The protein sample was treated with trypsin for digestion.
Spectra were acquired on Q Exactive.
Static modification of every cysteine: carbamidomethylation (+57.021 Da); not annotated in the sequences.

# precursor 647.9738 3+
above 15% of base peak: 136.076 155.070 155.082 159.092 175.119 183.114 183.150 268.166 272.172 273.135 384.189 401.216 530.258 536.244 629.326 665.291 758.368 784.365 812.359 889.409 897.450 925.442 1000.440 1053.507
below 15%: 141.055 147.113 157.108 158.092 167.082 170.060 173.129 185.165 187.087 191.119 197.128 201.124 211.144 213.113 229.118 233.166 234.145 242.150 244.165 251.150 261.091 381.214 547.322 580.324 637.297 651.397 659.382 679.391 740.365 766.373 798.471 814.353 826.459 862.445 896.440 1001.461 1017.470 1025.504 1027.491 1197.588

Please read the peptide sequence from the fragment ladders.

The neutral mass is 1940.900 Da for the 3+ precursor at m/z 647.9738.

y-ion ladder, read starting at the C-terminus, from H2O plus a proton (19.018):
y1 175.119: +156.101 = R
y3 401.216: +226.097 = tentatively E + P, order unknown
y4 530.258: +129.042 = E
y5 629.326: +99.068 = V
y6 758.368: +129.042 = E
y7 889.409: +131.041 = M
y8 1017.470: +128.061 = Q
From: last y ion; to: whole peptide (MH+); difference: 924.44 = a gap of unknown composition

Start at 1.007 (a proton) and follow the b series from the N-terminus:
b? 536.244: +535.237 = a gap of unknown composition
b? 665.291: +129.047 = E
b? 812.359: +147.068 = F
b? 925.442: +113.083 = L/I
b? 1053.507: +128.065 = Q

Putting the steps together: <535.237>EFLQMEVE<226.097>R. This is not a full sequence. Each L may be isoleucine.

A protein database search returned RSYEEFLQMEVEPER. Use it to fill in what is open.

RSYE weighs 535.239, for the gap of 535.237.
PE weighs 226.095, for the gap of 226.097.
Peptide mass: 1940.894 Da (calculated).

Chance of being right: 0.99
Marked peaks:
y1 175.12
y3 401.22
y4 530.26
y5 629.33
y6 758.37
y7 889.41
y8 1017.47
b4 536.24
b5 665.29
b6 812.36
b7 925.44
b8 1053.51
y1-H2O 157.11
y1-NH3 158.09
y3-NH3 384.19
y6-H2O 740.37
y8-NH3 1000.44
a5 637.30
a6 784.37
a7 897.45
a8 1025.50
internal EV-CO 201.12
internal EV 229.12
internal LQ 242.15
internal ME 261.09
imm Y 136.08